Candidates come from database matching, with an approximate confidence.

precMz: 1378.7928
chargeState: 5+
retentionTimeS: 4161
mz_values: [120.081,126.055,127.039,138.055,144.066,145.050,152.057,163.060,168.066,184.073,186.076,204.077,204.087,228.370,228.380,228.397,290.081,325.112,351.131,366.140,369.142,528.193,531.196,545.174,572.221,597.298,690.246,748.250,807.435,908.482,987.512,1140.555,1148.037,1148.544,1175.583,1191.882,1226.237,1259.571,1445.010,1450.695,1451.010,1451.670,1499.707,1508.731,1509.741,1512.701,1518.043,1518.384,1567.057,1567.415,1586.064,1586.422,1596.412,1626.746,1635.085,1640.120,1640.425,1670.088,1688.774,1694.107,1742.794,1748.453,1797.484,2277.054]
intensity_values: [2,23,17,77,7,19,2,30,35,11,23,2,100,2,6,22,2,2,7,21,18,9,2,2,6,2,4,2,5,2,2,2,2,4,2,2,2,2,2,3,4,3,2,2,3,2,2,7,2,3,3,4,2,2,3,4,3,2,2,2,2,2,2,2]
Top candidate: none found
Neutral mass: 6888.928 Da

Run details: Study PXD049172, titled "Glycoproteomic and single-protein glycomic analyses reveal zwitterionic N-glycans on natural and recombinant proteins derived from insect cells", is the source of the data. Species listed for the study: Spodoptera frugiperda and Trichoplusia ni. Sample conditions: strain: Sf9; material: whole cell lysate; medium: IPL-41 medium without additives; time: 4 days; extract: tryptic glycopeptides, IP-HILIC enriched; fraction: IP-HILIC fraction 35. Protease for the digest: trypsin. Spectra from Orbitrap Exploris 480.